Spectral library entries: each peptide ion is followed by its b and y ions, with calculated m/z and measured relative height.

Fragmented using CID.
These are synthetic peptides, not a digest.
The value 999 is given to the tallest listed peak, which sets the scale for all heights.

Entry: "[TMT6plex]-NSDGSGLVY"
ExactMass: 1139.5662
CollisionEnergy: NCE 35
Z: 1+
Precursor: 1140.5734
ms2:
  344.213: 20  # b1
  431.245: 30  # b2
  546.272: 450  # b3
  603.294: 40  # b4
  690.326: 90  # b5
  747.347: 210  # b6
  860.431: 769  # b7
  959.500: 999  # b8

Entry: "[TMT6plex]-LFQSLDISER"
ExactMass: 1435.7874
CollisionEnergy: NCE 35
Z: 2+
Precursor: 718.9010
ms2:
  343.254: 110  # b1
  391.194: 20  # y3
  474.243: 20  # y8^2+
  490.323: 90  # b2
  504.278: 999  # y4
  618.381: 70  # b3
  619.305: 150  # y5
  705.413: 40  # b4
  732.389: 20  # y6
  818.497: 40  # b5
  819.421: 180  # y7
  933.524: 679  # b6
  947.479: 20  # y8
  1046.608: 50  # b7
  1094.548: 100  # y9
  1133.640: 20  # b8
  1262.683: 50  # b9

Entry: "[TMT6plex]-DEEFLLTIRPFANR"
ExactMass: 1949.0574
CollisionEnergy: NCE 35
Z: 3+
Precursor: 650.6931
ms2:
  302.664: 42  # y5^2+
  345.197: 138  # b1
  360.199: 21  # y3
  380.714: 11  # y6^2+
  437.256: 74  # y7^2+
  474.240: 149  # b2
  487.780: 74  # y8^2+
  507.267: 42  # y4
  544.322: 74  # y9^2+
  600.864: 42  # y10^2+
  603.282: 319  # b3
  604.320: 712  # y5
  673.880: 574  # b9^2+
  674.398: 319  # y11^2+
  722.406: 42  # b10^2+
  738.920: 244  # y12^2+
  750.351: 393  # b4
  795.940: 128  # b11^2+
  803.441: 414  # y13^2+
  831.459: 181  # b12^2+
  863.435: 393  # b5
  873.505: 11  # y7
  888.480: 999  # b13^2+
  976.519: 138  # b6
  1077.567: 42  # b7
  1190.651: 11  # b8

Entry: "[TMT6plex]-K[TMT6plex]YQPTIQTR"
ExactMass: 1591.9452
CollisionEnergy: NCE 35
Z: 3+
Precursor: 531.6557
ms2:
  175.119: 110  # y1
  259.158: 30  # y4^2+
  276.167: 60  # y2
  294.218: 130  # b1^2+
  358.208: 40  # y6^2+
  375.749: 200  # b2^2+
  404.225: 30  # y3
  439.779: 999  # b3^2+
  488.305: 40  # b4^2+
  503.769: 30  # y8^2+
  517.309: 250  # y4
  538.829: 250  # b5^2+
  587.428: 30  # b1
  595.371: 330  # b6^2+
  618.357: 50  # y5
  659.400: 589  # b7^2+
  709.924: 240  # b8^2+
  715.410: 769  # y6
  750.491: 30  # b2
  843.468: 50  # y7
  878.550: 60  # b3
  1006.532: 90  # y8

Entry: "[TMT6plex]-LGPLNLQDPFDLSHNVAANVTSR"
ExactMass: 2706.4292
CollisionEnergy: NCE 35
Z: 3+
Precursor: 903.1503
ms2:
  288.659: 20  # y5^2+
  343.254: 30  # b1
  363.199: 30  # y3
  400.276: 30  # b2
  462.267: 30  # y4
  534.781: 100  # y10^2+
  576.310: 70  # y5
  578.297: 20  # y11^2+
  610.413: 70  # b4
  634.839: 60  # y12^2+
  647.347: 120  # y6
  724.456: 120  # b5
  814.413: 659  # y15^2+
  817.453: 200  # y8
  837.540: 100  # b6
  871.926: 60  # y16^2+
  888.978: 40  # b14^2+
  931.496: 340  # y9
  945.999: 110  # b15^2+
  965.598: 160  # b7
  992.498: 10  # y18^2+
  1031.052: 40  # b17^2+
  1068.554: 200  # y10
  1080.625: 999  # b8
  1123.592: 20  # b19^2+
  1154.588: 10  # y21^2+
  1155.587: 220  # y11
  1267.166: 30  # b22^2+
  1268.671: 60  # y12
  1324.746: 30  # b10
  1383.698: 30  # y13
  1439.773: 120  # b11
  1552.857: 60  # b12
  1627.819: 50  # y15
  1639.889: 50  # b13
  1742.846: 20  # y16

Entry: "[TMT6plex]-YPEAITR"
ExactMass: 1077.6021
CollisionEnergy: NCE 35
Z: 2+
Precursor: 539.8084
ms2:
  175.119: 110  # y1
  230.648: 370  # y4^2+
  276.167: 30  # y2
  343.695: 40  # y6^2+
  389.251: 20  # y3
  393.234: 589  # b1
  460.288: 629  # y4
  490.286: 200  # b2
  589.330: 20  # y5
  619.329: 500  # b3
  686.383: 999  # y6
  690.366: 310  # b4
  803.450: 410  # b5
  904.498: 210  # b6

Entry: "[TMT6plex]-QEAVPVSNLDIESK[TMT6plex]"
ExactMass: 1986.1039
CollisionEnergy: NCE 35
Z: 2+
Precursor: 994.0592
ms2:
  358.229: 127  # b1
  376.276: 36  # y1
  463.308: 164  # y2
  487.271: 418  # b2
  558.308: 745  # b3
  592.350: 109  # y3
  657.377: 999  # b4
  705.434: 363  # y4
  754.430: 18  # b5
  820.461: 73  # y5
  853.498: 91  # b6
  933.545: 36  # y6
  940.530: 18  # b7
  1047.588: 36  # y7
  1054.573: 18  # b8
  1134.620: 91  # y8
  1167.657: 18  # b9
  1282.684: 127  # b10
  1330.742: 726  # y10
  1429.810: 54  # y11
  1500.847: 36  # y12
  1524.811: 36  # b12
  1629.890: 36  # y13